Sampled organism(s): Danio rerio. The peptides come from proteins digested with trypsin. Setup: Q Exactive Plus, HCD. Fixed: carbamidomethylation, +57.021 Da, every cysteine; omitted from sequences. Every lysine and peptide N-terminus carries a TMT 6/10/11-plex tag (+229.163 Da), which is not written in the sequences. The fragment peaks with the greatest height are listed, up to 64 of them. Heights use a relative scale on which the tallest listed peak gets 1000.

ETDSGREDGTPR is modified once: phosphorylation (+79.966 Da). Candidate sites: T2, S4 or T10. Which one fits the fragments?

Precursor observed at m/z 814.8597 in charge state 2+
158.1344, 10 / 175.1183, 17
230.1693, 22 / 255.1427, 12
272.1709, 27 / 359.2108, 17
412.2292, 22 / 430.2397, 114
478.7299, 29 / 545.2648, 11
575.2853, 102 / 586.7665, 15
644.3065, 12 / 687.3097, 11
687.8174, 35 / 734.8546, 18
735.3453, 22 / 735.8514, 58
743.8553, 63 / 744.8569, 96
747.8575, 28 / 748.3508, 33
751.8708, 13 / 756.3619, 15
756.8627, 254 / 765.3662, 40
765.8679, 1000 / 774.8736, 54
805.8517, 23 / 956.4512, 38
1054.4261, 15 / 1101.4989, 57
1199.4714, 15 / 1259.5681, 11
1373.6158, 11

site: S4 | peptide: ETDS[+79.9663]GREDGTPR. For b3 at 575.2853 and y9 at 1054.4261, S4 gives a match and placement on T2 gives none. y4 at 430.2397, y5 at 545.2648 and b8 at 1199.4714: consistent with S4, not with T10.

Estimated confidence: firm
Peaks accounted for:
y1: 175.12
tag ion: 230.17
y2-NH3: 255.14
y2: 272.17
b1: 359.21
y4-H2O: 412.23
y4: 430.24
y9-H3PO4 2+: 478.73
y5: 545.26
b3: 575.29
y11-H3PO4 2+: 586.77
b4-H3PO4: 644.31
prec-H3PO4 2+: 765.87
prec-H2O 2+: 805.85
y9-H3PO4: 956.45
y9: 1054.43
b8-H3PO4: 1101.50
b8: 1199.47
b10-H3PO4: 1259.57